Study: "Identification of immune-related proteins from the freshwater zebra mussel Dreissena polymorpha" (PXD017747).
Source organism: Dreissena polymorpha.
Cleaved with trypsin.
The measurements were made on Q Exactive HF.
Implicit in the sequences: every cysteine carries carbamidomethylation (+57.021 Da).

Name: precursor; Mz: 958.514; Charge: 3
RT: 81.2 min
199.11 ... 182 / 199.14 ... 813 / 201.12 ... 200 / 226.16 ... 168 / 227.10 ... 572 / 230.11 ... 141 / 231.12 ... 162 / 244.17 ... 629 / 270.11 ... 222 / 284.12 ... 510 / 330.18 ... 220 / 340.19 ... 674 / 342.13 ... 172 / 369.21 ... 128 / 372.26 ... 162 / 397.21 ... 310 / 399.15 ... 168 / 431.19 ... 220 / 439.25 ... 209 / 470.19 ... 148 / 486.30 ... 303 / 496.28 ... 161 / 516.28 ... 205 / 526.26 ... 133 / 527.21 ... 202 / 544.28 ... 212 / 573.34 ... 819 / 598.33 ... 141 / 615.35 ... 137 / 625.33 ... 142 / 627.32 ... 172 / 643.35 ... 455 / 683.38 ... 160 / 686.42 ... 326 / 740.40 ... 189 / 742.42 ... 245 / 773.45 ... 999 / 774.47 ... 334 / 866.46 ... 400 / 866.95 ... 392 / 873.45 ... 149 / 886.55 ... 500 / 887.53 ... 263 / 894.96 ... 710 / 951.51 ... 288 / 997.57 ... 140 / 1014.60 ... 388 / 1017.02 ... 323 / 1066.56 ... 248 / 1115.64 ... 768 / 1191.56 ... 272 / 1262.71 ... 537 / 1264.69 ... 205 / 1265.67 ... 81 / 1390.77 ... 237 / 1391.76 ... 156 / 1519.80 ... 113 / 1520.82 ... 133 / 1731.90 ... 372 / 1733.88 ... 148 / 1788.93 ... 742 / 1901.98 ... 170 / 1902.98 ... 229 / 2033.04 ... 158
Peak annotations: y2 +PK 244.17, y3 +K 372.26, y5 +GG 486.30, y6 +S 573.34, y7 +I 686.42, y8 +S 773.45, y10 +QL 1014.60, y11 +T 1115.64, y12 +F 1262.71, y13 +Q 1390.77, y14 +E 1519.80, y16 +PD 1731.90, y16(2+) 866.46, y17 +G 1788.93, y17(2+) 894.96, y18 +L 1901.98, y18(2+) 951.51, y19 +M 2033.04, y19(2+) 1017.02, y20(2+) +V 1066.56, b2 +VV 199.14, b7 742.42, y2-18 226.16, y10-17 997.57, PE-28 internal 199.11, LS internal 201.12, PE internal 227.10, TQ internal 230.11, VM internal 231.12, GPD internal 270.11, GPE internal 284.12, SGGK internal 330.18, PEL internal 340.19, PDE internal 342.13, GPEL internal 397.21, GPDE internal 399.15, FGPE internal 431.19, PELV internal 439.25, PDEQ internal 470.19, PELVML internal 683.38, y18 M+1 1902.98
ID: VVFGPELVMLGPDEQFTQLSISGGKPK, near certain, 99%
Elemental formula: C131H209N31O39S
Monoisotopic mass: 2872.5045 Da
Matched intensity: 75%
Precursor neutral mass: 2872.520 Da
Order taken from the database: F3-L7, P12-D13, Q18-L19, P26-K27